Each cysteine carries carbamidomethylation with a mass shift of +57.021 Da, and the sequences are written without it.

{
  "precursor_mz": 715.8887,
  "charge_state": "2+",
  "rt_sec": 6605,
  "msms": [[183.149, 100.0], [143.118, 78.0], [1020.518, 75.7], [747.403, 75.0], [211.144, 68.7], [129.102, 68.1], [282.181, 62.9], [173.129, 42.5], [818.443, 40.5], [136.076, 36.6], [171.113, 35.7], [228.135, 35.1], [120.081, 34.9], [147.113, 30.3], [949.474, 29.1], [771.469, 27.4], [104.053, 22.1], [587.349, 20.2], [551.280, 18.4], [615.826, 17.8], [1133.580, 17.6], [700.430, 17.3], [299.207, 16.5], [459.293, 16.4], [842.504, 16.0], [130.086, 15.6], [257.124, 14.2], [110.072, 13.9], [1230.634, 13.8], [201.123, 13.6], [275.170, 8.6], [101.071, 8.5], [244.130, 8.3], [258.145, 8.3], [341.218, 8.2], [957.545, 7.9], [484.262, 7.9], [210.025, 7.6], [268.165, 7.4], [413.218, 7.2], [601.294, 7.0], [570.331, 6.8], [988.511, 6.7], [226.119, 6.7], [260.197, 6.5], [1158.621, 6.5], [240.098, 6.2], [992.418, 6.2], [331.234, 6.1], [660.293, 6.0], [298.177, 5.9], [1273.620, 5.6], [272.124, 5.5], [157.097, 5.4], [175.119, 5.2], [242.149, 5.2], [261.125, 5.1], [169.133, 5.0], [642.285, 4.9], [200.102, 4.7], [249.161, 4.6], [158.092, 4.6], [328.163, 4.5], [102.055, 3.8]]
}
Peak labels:
y1	147.113
y2	275.170
y4	551.280
y6	747.403
y7	818.443
y8	949.474
y9	1020.518
y10	1133.580
y11	1230.634
y11++	615.826
b2	201.123
b3	298.177
y1-H2O	129.102
y1-NH3	130.086
y2-NH3	258.145
a2	173.129
int. APV	268.165
int. PLA	282.181
int. PLAM	413.218
int. PVFEQ	601.294
immonium Q	101.071
immonium E	102.055
immonium M	104.053
immonium F	120.081
Top candidate: SIPLAMAPVFEQK
Confidence in the match: very high
Close rivals: none in contention
PTMs: none; Theoretical neutral mass: 1429.7639 Da; Share of listed intensity explained: 49%; Bonds covered: 9 of 12; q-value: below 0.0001; Protein: Coatomer subunit gamma-2 (COPG2, Q9UBF2); Protein positions: 578-590; Taxon: Homo sapiens; Measured neutral mass: 1429.763 Da; Order not shown by the fragments: S1-I2, P8-V9, F10-E11
Looks chimeric with: GLGVDSVDKDAMNAAIQQAIK (3+), giving b2 171.113, b3 228.135, y2 260.197, y3 331.234, y4 459.293, y5 587.349, y6 700.430, y7 771.469, y8 842.504, y11 1158.621

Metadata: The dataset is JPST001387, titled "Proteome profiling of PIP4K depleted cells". Species sampled: Homo sapiens. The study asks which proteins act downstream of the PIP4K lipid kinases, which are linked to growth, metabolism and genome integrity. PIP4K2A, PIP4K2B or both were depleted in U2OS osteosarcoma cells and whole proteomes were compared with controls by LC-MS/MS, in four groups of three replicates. Conditions of this sample: strain: U2OS; material: cells. Digested with trypsin. Instrument = Q Exactive.